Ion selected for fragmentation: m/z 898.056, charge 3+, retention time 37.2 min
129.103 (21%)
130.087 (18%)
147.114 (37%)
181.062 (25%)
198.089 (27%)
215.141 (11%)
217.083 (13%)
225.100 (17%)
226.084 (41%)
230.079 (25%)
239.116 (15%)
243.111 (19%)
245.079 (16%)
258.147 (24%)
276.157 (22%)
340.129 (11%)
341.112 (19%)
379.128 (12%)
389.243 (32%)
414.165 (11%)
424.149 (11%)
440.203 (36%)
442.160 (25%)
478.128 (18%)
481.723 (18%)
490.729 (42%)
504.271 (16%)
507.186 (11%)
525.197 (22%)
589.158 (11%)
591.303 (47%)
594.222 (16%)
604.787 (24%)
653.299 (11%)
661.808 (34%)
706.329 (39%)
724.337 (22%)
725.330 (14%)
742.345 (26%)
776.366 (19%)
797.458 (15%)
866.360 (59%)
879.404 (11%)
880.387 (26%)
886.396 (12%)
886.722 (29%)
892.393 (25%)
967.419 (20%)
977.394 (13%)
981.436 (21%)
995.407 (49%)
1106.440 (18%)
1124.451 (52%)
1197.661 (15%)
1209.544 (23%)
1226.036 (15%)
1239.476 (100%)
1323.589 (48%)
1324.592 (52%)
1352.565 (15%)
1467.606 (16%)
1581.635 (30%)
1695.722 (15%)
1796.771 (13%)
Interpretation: QNDTTSIHTIDNIDEEC(cam)DSDLEK [confident, 99%]
Mods: carbamidomethylation on C17 | Elemental formula: C107H170N30O49S | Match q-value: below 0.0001 | Measured neutral mass: 2691.146 Da
Peaks accounted for: y1-18 at 129.103; y1-17 at 130.087; y1 at 147.114; int(TI) at 215.141; int(DT) at 217.083; b2-18 at 225.100; b2-17 at 226.084; int(ND) at 230.079; int(HT) at 239.116; b2 at 243.111; int(DE) at 245.079; y2-18 at 258.147; y2 at 276.157; b3-18 at 340.129; b3-17 at 341.112; y3 at 389.243; b8-18^2 at 440.203; b4-17 at 442.160; int(C(cam)DSD) at 478.128; b9-18^2 at 490.729; y4 at 504.271; y5 at 591.303; b11-18^2 at 604.787; b12-18^2 at 661.808; y6 at 706.329; b7-18 at 742.345; y7 at 866.360; b8-18 at 879.404; b8-17 at 880.387; precursor-17^3 at 892.393; y8-18 at 977.394; b9-17 at 981.436; y8 at 995.407; y9-18 at 1106.440; y9 at 1124.451; b11-17 at 1209.544; y10 at 1239.476; b12-17 at 1323.589; b12-17+i at 1324.592; y11 at 1352.565; y13 at 1581.635

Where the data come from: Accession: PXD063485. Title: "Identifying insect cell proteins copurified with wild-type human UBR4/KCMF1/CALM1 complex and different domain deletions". Organism of origin: Trichoplusia ni. Recorded for this sample: strain: High Five cells; material: purified recombinant human UBR4/KCMF1/CALM1 complex with copurified insect proteins; extract: HisTrap affinity and size-exclusion purification. Proteolytic enzyme: trypsin. Spectra were acquired by HCD fragmentation; the instrument was Orbitrap Exploris 480.